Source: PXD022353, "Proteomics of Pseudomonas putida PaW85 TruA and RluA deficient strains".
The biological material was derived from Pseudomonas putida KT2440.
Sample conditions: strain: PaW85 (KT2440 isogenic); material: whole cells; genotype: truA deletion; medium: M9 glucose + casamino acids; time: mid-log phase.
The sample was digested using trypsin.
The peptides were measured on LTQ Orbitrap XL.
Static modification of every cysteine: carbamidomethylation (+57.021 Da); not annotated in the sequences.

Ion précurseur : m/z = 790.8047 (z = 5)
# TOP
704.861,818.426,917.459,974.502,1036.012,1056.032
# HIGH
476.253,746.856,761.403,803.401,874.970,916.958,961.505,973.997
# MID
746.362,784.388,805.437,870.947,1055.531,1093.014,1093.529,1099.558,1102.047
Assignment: TDKPIVVVGSMRPGTAMSADGMLNLYNAVAVASDKQSR
Estimated confidence: low, 60%
Precursor neutral mass: 3948.987 Da
Fragment annotation: 961.505 [y9], 704.861 [y13^2+], 761.403 [y14^2+ +L], 818.426 [y15^2+ +N], 874.970 [y16^2+ +L], 1099.558 [y32^3+], 805.437 [b16^2+], 870.947 [b17^2+ +M], 1036.012 [b21^2+], 1093.014 [b22-NH3^2+]